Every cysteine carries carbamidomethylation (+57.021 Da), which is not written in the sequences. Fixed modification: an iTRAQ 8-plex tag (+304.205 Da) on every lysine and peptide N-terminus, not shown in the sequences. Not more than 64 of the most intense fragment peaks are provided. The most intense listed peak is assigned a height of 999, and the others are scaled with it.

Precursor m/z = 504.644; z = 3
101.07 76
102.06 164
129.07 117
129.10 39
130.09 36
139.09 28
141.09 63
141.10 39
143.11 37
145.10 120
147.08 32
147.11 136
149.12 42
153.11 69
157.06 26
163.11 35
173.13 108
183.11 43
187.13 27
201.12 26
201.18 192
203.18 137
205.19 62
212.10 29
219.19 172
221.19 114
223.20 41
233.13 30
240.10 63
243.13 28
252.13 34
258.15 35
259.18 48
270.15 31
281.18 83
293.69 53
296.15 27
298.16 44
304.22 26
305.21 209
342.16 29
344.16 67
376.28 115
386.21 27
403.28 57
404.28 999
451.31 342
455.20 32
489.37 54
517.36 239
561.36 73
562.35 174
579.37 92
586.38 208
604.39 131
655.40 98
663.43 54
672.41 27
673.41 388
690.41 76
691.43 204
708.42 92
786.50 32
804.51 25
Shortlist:
* VISSIEQK - likely, 80%
* VLSSIEQK - long shot, 20%
These differ only by I and L, which have the same mass.
Fragment annotation, taking the likeliest candidate: 101.07 -> imm. Q, 102.06 -> imm. E, 173.13 -> int IS-CO, 183.11 -> int IS-H2O, 201.12 -> int IS, 243.13 -> int IE, 305.21 -> whole tag, 376.28 -> a1, 404.28 -> b1, 451.31 -> y1, 489.37 -> a2, 517.36 -> b2, 561.36 -> y2-H2O, 562.35 -> y2-NH3, 579.37 -> y2, 586.38 -> b3-H2O, 604.39 -> b3, 663.43 -> a4, 673.41 -> b4-H2O, 690.41 -> y3-H2O, 691.43 -> b4, 708.42 -> y3, 786.50 -> b5-H2O, 804.51 -> b5

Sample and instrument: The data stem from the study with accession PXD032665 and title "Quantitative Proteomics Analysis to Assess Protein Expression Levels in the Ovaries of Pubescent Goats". The biological source of the sample is Capra hircus. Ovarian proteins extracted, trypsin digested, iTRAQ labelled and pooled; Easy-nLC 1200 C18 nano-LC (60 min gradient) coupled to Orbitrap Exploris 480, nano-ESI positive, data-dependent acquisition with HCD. Sample details: strain: Anhui white goat; material: ovary; itraq mix: prepubertal and pubertal ovaries. Proteins were subjected to digestion with trypsin.